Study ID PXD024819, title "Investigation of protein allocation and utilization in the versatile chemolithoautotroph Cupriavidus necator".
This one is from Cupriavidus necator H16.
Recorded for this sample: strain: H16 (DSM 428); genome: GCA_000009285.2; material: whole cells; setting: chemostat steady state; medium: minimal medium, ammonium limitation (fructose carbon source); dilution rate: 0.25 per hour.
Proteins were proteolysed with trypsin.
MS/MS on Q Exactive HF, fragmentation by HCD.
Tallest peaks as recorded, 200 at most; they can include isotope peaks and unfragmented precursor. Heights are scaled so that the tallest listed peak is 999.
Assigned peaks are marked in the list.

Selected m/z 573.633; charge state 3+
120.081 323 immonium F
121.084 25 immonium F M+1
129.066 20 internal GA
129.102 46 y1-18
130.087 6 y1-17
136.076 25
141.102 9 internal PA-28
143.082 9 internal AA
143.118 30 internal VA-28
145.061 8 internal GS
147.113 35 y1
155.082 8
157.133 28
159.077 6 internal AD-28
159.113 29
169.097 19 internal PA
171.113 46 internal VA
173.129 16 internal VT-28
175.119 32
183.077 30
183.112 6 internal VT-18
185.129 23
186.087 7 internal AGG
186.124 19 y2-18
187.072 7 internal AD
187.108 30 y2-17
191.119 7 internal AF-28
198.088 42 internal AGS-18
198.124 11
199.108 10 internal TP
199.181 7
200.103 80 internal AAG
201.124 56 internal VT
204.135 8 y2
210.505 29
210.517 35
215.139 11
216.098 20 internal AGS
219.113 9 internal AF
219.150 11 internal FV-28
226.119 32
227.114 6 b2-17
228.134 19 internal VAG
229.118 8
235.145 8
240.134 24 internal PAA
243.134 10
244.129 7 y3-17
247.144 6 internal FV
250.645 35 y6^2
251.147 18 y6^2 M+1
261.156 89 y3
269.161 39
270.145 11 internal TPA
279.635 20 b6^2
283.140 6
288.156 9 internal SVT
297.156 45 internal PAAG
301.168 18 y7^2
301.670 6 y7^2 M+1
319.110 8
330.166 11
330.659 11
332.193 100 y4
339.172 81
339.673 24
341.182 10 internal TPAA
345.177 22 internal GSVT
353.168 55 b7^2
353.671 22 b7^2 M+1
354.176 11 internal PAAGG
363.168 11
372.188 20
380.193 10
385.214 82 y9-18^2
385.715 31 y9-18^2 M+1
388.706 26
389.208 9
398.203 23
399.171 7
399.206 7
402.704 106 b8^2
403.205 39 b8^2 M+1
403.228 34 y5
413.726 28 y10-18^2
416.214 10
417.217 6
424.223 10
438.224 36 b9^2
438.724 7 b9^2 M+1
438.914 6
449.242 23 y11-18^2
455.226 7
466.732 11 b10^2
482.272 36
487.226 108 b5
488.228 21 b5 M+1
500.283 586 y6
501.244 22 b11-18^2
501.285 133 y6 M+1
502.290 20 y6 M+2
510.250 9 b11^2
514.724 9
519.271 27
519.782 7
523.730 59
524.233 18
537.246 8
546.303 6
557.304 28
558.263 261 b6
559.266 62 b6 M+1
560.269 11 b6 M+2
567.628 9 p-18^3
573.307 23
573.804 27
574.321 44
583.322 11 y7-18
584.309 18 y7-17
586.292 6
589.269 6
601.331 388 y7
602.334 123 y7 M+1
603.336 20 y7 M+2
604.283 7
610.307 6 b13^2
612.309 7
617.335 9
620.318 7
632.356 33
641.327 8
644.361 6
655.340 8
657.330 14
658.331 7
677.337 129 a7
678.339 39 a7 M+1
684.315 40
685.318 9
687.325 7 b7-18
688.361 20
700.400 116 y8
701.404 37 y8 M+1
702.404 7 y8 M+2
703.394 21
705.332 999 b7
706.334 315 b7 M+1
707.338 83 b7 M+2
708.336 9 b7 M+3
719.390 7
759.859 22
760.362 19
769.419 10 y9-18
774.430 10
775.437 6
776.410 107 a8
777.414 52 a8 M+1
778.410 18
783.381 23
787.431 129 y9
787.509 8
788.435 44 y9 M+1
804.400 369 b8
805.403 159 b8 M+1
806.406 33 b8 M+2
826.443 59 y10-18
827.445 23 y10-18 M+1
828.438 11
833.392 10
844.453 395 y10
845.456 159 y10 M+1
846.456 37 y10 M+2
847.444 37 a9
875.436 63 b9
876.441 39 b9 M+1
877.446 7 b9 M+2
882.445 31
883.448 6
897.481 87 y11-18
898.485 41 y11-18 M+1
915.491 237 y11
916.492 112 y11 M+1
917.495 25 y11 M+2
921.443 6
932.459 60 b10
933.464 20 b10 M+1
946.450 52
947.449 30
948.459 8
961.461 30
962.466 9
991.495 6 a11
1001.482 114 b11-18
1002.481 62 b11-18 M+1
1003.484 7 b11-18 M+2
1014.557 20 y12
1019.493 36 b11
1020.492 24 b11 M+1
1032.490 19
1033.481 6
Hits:
  SRGADAFVAGSVTPAAGGK - 99%
PTMs: none | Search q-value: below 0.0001 | Protein: Tol-Pal system protein TolB (tolB, Q0K7W5) | Protein positions: 122-140 | Species: Cupriavidus necator | Observed mass: 1717.877 Da | Order taken from the database: S1-D5